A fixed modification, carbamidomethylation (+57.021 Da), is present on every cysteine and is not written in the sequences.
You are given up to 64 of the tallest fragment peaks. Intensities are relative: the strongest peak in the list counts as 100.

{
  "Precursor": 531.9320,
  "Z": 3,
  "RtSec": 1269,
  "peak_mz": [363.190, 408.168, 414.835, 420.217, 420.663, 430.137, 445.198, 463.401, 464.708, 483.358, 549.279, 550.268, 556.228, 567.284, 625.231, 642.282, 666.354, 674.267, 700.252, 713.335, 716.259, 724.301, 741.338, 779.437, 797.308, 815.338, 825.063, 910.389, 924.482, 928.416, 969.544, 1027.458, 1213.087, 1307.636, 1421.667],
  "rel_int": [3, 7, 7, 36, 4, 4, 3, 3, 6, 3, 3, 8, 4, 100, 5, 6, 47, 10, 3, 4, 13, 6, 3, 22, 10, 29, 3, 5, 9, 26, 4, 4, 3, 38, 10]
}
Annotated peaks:
363.190: y3
420.217: y4
430.137: internal-PGDC
549.279: y5-H2O
550.268: y5-NH3
556.228: b6
567.284: y5
666.354: y6
716.259: b7
779.437: y7
797.308: b8-H2O
815.338: b8
910.389: b9-H2O
928.416: b9
1307.636: y12
1421.667: y13
Proposed sequence: ATNPGDCVLVFGSTR
Posterior probability: 0.60
Alternative assignments: ATNPGDCVLVFGDTK - 0.30
More than one peptide fits the precursor and some of the fragments.
Measured neutral mass: 1592.774 Da

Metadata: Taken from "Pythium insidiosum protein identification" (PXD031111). Taxon: Pythium sp. PV So7. Sample conditions: strain: Pi-S; material: cell-free culture filtrate; medium: Sabouraud dextrose broth; time: 7 days; treatment: 37 °C (body temperature). For digestion, trypsin was used. These spectra were measured on Bruker Daltonics micrOTOF series.